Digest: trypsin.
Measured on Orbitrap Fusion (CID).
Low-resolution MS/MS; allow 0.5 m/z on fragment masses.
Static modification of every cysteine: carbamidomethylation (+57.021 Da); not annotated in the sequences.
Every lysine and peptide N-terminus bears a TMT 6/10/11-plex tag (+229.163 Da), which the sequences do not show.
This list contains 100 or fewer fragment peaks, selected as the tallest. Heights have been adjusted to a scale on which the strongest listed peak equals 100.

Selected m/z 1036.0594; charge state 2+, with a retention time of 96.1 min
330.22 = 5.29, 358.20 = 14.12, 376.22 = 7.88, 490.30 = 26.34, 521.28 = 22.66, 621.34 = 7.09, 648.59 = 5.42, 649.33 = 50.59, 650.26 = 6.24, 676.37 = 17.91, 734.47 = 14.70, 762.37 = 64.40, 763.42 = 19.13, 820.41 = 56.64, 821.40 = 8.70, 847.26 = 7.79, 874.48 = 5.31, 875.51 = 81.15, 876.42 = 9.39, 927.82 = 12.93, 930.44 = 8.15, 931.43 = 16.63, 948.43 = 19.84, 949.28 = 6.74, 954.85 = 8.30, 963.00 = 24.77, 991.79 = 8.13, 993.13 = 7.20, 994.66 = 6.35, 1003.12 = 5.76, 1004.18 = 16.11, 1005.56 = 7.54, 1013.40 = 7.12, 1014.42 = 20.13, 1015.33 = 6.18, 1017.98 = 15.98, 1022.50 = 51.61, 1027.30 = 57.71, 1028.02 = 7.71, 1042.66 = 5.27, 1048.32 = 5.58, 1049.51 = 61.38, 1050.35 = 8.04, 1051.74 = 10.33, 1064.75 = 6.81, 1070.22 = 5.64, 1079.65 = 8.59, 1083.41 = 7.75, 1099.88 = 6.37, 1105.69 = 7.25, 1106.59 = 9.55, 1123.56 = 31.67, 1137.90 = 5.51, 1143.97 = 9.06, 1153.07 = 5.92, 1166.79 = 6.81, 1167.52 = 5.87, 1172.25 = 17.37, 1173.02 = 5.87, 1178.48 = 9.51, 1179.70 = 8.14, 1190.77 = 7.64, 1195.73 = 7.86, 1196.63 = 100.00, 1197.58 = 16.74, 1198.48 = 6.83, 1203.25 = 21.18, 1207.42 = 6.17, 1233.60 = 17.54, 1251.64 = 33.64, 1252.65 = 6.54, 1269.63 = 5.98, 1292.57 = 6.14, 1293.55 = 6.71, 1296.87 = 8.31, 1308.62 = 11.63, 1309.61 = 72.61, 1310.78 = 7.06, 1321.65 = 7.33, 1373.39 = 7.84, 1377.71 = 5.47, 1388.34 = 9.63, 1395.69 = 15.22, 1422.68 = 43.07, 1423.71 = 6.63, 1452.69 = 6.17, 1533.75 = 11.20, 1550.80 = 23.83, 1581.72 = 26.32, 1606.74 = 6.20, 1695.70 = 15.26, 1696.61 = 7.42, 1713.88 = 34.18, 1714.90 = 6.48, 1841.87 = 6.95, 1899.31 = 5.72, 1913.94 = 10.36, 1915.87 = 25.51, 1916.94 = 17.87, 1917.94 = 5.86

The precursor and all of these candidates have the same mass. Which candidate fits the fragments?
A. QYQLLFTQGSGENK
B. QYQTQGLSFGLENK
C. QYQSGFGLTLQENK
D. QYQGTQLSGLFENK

Choice A (QYQLLFTQGSGENK).

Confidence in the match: 90%
Identified fragments:
m/z 330.22: a1+
m/z 358.20: b1+
m/z 376.22: y1+
m/z 490.30: y2+
m/z 521.28: b2+
m/z 621.34: a3+
m/z 649.33: b3+
m/z 650.26: b3+ isotope
m/z 676.37: y4+
m/z 734.47: a4+
m/z 762.37: b4+
m/z 763.42: y5+
m/z 820.41: y6+
m/z 821.40: y6+ isotope
m/z 875.51: b5+
m/z 876.42: b5+ isotope
m/z 930.44: y7-H2O+
m/z 931.43: y7-NH3+
m/z 948.43: y7+
m/z 949.28: y7+ isotope
m/z 994.66: a6+
m/z 1005.56: b6-NH3+
m/z 1022.50: b6+
m/z 1027.30: prec-H2O++
m/z 1049.51: y8+
m/z 1050.35: y8+ isotope
m/z 1105.69: b7-H2O+
m/z 1106.59: b7-NH3+
m/z 1123.56: b7+
m/z 1178.48: y9-H2O+
m/z 1196.63: y9+
m/z 1197.58: y9+ isotope
m/z 1233.60: b8-H2O+
m/z 1251.64: b8+
m/z 1252.65: b8+ isotope
m/z 1292.57: y10-NH3+
m/z 1308.62: b9+
m/z 1309.61: y10+
m/z 1310.78: y10+ isotope
m/z 1377.71: b10-H2O+
m/z 1395.69: b10+
m/z 1422.68: y11+
m/z 1423.71: y11+ isotope
m/z 1452.69: b11+
m/z 1533.75: y12-NH3+
m/z 1550.80: y12+
m/z 1581.72: b12+
m/z 1695.70: b13+
m/z 1696.61: b13+ isotope
m/z 1713.88: y13+
m/z 1714.90: y13+ isotope